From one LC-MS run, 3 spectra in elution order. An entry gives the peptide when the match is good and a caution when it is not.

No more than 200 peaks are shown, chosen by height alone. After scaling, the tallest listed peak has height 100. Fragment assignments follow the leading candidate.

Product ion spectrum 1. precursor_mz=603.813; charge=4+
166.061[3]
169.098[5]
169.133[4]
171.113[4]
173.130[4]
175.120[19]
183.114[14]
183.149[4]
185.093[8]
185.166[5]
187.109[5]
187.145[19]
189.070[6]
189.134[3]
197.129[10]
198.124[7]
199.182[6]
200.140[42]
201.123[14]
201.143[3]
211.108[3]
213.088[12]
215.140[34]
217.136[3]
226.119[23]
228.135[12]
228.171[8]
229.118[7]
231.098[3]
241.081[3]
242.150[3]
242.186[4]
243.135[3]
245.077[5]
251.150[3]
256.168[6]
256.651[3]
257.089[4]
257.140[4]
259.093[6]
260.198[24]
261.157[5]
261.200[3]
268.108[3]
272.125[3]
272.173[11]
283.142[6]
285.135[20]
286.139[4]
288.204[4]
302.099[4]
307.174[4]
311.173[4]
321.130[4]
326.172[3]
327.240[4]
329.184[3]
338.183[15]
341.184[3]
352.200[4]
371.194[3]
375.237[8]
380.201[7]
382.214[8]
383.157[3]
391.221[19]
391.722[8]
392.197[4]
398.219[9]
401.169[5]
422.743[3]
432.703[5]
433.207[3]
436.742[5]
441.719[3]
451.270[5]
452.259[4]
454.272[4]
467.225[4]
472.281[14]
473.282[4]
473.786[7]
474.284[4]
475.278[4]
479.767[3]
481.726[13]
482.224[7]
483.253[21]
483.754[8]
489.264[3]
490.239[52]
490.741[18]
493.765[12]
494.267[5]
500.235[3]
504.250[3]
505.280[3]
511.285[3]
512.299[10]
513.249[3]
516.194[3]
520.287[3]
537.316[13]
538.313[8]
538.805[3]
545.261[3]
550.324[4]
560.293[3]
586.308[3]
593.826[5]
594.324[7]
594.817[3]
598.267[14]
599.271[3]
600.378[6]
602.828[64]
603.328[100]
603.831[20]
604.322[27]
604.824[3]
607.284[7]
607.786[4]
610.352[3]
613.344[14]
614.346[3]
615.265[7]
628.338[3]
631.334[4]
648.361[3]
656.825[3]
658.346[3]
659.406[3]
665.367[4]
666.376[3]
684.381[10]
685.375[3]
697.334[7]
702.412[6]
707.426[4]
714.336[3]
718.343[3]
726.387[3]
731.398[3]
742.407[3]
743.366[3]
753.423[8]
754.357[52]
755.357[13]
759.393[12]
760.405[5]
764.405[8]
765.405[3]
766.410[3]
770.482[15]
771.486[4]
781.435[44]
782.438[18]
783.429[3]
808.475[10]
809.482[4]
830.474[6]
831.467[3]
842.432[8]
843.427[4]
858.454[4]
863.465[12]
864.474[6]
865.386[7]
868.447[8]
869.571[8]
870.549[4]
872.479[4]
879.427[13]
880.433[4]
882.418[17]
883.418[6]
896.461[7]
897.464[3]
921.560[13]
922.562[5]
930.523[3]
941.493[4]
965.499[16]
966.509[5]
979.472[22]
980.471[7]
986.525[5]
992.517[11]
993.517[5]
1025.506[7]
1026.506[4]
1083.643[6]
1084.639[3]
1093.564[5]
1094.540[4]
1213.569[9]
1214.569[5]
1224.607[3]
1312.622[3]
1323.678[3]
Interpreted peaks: 781.435 = y7, 200.140 = a2, 175.120 = y1, 391.221 = y7(2+), 782.438 = y7 M+1, 338.183 = HSI internal, 613.344 = y5, 493.765 = b9(2+), 228.135 = b2, 684.381 = y6, 512.299 = y4, 1213.569 = y11, 391.722 = y7(2+) M+1, 382.214 = y7-H2O(2+), 375.237 = y3, 764.405 = y7-NH3, 896.461 = y8, 1025.506 = y9, 607.284 = y11(2+), 494.267 = b9(2+) M+1, 1214.569 = y11 M+1, 986.525 = b9, 288.204 = y2, 1026.506 = y9 M+1, 307.174 = y5(2+), 352.200 = TIH internal, 311.173 = b3-H2O, 858.454 = b8, 607.786 = y11(2+) M+1, 897.464 = y8 M+1, 765.405 = y7-NH3 M+1, 504.250 = y9-H2O(2+), 201.143 = a2 M+1, 614.346 = y5 M+1, 329.184 = b3, 656.825 = y12(2+), 211.108 = b2-NH3, 256.651 = y4(2+)
Best match: NITIHHAAQIVGMEDPATHSIR isolated at M+1 - 0.95
Elemental formula: C103H167N33O32S
Intensity explained: 21%
From protein: Phosphate acyltransferase (plsX, Q1PYH2)
Taxon: Kuenenia stuttgartiensis
Order not shown by the fragments: N1-I2, I4-A8, G12-M13

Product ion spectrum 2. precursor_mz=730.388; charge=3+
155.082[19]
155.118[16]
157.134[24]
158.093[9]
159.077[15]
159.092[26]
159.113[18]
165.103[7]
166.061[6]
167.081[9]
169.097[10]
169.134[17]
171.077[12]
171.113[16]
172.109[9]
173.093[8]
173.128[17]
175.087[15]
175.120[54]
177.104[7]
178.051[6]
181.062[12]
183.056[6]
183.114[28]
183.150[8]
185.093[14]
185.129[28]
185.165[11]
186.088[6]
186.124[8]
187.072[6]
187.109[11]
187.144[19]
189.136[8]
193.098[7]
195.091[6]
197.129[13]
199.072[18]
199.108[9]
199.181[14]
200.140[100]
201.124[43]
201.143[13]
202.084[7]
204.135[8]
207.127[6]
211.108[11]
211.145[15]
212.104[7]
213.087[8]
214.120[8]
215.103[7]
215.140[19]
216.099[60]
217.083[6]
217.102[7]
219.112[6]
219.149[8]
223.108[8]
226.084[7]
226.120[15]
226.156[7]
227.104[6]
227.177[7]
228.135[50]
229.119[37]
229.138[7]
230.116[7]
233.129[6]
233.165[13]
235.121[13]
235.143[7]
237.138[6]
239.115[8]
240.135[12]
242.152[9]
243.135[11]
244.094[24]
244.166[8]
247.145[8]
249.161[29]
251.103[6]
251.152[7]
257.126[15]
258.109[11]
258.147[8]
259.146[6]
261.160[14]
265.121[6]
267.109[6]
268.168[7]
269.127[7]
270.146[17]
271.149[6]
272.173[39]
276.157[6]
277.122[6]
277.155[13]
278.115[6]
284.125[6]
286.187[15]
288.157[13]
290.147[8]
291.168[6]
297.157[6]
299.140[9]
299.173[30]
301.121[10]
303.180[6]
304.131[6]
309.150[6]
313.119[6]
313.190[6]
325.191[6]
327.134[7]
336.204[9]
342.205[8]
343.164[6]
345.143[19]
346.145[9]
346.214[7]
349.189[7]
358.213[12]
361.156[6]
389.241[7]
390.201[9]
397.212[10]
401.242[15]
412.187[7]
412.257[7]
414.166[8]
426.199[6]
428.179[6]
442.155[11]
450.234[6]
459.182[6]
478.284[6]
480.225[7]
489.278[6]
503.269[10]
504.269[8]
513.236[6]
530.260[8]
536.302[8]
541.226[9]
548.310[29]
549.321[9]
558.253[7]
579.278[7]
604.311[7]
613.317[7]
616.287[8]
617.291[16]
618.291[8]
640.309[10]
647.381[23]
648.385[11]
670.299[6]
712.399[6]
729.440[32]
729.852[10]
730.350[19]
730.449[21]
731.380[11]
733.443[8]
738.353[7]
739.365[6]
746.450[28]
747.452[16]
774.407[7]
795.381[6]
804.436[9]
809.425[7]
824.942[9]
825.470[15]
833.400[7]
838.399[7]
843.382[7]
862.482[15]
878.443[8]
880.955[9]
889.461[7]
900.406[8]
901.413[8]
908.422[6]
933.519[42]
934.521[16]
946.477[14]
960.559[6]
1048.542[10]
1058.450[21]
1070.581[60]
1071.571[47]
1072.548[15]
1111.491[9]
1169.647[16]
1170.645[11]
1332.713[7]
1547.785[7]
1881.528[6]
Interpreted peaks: 200.140 = a2, 216.099 = TGG internal, 1070.581 = y9, 228.135 = b2, 933.519 = y8, 299.173 = b3, 345.143 = ETGG internal, 934.521 = y8 M+1, 1169.647 = y10, 862.482 = y7, 201.143 = a2 M+1, 1170.645 = y10 M+1, 211.108 = b2-NH3, 336.204 = y2, 172.109 = y1-NH3, 346.145 = ETGG internal M+1, 189.136 = y1, 733.443 = y6, 229.138 = b2 M+1, 774.407 = y14(2+), 1332.713 = y11, 412.257 = b4, 217.102 = TGG internal M+1
Best match: NIALETGGTYVHAENIAVFR(+14.02) - 0.20 / NIALETGGTYVHAE(+14.02)NIAVFR - 0.15

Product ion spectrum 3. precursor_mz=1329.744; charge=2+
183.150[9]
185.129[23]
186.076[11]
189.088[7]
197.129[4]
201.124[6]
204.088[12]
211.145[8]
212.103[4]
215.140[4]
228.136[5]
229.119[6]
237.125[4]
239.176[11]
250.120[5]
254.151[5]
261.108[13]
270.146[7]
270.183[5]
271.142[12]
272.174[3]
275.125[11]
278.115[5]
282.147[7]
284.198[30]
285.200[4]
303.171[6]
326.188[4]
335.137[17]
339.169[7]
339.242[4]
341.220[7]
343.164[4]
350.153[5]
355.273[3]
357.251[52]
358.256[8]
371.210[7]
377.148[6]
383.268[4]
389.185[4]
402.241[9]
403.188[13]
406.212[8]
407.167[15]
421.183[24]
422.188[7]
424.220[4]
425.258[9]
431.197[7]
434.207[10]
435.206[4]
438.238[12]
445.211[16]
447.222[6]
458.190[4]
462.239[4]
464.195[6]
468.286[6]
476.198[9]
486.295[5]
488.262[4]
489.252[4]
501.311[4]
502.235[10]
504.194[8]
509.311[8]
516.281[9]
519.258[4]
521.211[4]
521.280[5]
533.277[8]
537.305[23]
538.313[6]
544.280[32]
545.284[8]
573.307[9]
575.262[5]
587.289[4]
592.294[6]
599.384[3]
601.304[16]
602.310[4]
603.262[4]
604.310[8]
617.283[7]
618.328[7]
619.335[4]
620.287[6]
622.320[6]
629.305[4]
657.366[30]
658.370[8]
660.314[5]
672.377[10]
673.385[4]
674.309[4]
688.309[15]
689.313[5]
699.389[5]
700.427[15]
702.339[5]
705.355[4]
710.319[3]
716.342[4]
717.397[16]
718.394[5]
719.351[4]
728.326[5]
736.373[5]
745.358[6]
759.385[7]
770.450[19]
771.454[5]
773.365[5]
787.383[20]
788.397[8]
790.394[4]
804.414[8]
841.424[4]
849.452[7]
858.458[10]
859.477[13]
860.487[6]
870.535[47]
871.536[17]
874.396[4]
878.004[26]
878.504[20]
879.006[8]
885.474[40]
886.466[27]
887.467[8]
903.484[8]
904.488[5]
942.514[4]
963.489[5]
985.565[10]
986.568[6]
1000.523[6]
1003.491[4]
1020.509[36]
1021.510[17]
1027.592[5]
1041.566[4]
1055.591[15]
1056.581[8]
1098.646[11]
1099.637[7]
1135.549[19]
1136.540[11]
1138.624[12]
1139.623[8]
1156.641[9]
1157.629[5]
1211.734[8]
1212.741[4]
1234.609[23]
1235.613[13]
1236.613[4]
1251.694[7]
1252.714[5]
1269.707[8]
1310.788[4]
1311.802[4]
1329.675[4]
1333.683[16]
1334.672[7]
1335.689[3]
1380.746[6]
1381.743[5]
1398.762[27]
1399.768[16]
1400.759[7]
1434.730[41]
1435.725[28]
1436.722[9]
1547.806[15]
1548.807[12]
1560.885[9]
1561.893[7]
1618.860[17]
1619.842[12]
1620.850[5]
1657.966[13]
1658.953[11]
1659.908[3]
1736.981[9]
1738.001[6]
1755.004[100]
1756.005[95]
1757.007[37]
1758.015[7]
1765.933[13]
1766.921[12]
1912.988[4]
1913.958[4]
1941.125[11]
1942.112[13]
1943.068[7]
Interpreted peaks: 1755.004 = y16, 1756.005 = y16 M+1, 357.251 = y3, 870.535 = y8, 885.474 = b8-H2O, 1757.007 = y16 M+2, 544.280 = PPSYV internal, 284.198 = b3, 657.366 = PPSYVI internal, 878.004 = y16(2+), 185.129 = b2, 537.305 = b6-NH3, 878.504 = y16(2+) M+1, 335.137 = GNY internal, 871.536 = y8 M+1, 717.397 = b7, 445.211 = PPSY internal, 700.427 = y6, 1657.966 = y15, 271.142 = VGN internal, 1098.646 = y10, 985.565 = y9, 434.207 = VGNY internal, 1736.981 = y16-H2O, 1560.885 = y14, 545.284 = PPSYV internal M+1, 903.484 = b8, 358.256 = y3 M+1, 658.370 = PPSYVI internal M+1, 1211.734 = y11, 879.006 = y16(2+) M+2, 1561.893 = y14 M+1, 1758.015 = y16 M+3, 282.147 = PPS internal, 468.286 = y4-H2O, 1000.523 = b9, 986.568 = y9 M+1, 538.313 = b6-NH3 M+1, 464.195 = NYW internal, 486.295 = y4, 904.488 = b8 M+1, 718.394 = b7 M+1, 270.183 = AVV internal, 699.389 = b7-H2O, 383.268 = b4, 339.242 = y3-H2O, 1212.741 = y11 M+1, 1310.788 = y12, 285.200 = b3 M+1, 435.206 = VGNY internal M+1, 355.273 = a4, 599.384 = y5
Best match: LAVVGNYWPPSYVILDGLTLEPLK isolated at M+1 - 0.99
Elemental formula: C128H197N27O34
Intensity explained: 41%
From protein: Strongly similar to cd1 nitrite reductase NirS (nirS, Q1Q4F5)
Taxon: Kuenenia stuttgartiensis
Order not shown by the fragments: L1-A2, G5-Y7, S11-Y12, G17-L18, P22-K24

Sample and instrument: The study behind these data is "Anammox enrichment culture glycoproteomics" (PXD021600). The study covers Candidatus Kuenenia stuttgartensis and Candidatus Brocadia sapporoensis. Digestion was done with trypsin. Fragment spectra were generated by HCD and measured on Q Exactive.